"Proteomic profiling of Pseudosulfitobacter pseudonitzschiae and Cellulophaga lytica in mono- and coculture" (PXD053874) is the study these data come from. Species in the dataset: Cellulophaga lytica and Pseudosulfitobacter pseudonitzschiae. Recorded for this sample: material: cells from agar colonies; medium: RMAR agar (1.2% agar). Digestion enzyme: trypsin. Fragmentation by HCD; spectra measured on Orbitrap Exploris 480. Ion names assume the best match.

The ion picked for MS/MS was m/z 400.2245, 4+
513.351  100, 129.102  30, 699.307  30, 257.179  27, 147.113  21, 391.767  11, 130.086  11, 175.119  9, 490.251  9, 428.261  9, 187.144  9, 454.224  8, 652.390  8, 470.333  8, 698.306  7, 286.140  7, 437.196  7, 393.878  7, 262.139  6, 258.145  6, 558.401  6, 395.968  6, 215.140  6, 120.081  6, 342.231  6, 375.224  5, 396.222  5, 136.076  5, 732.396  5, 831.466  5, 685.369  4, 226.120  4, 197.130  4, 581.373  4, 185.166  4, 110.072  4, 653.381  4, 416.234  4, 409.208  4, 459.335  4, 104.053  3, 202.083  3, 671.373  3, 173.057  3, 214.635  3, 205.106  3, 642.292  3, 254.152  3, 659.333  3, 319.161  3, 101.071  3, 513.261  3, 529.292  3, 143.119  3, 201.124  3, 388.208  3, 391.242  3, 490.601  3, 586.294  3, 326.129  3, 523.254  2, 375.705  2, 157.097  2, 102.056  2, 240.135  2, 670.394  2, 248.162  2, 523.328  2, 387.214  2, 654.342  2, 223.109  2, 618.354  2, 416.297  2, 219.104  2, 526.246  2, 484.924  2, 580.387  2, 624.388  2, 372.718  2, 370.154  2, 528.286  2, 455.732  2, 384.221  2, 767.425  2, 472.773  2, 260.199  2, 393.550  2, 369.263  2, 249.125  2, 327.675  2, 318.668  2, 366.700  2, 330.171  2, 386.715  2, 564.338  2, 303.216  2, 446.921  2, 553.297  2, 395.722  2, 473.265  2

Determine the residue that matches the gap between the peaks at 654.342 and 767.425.
For a gap of 113.083, the match is leucine or isoleucine (L/I), with residue mass 113.084.

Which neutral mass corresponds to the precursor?
By the relation M = (m/z − 1.00728) × 4, M is 1596.869 Da.

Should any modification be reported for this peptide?
Nope.

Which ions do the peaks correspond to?
y_1 +K 147.11; y_2 +D 262.14; y_3 +I 375.22; y_4 +D 490.25; y_5 +K 618.35; y_6 +N 732.40; y_6++ 366.70; y_7 +V 831.47; y_7++ 416.23; y_8++ +I 472.77; y_12+++ 446.92; y_13+++ +M 490.60; b_4 454.22; b_5 +V 553.30; b_6 +T 654.34; b_6++ 327.68; b_7 +I 767.43; b_7++ 384.22; y_1-H2O 129.10; y_1-NH3 130.09; b_4-NH3 437.20; b_4-NH3++ 219.10; b_6-H2O++ 318.67; b_6-NH3++ 319.16; b_7-NH3++ 375.71; parent-H2O++++ 395.72; parent-NH3++++ 395.97; internal MGH 326.13; imm. M 104.05; imm. H 110.07; parent-NH3++++ isotope 396.22

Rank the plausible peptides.
KMGHVTIVNKDIDK
Estimated confidence: 99%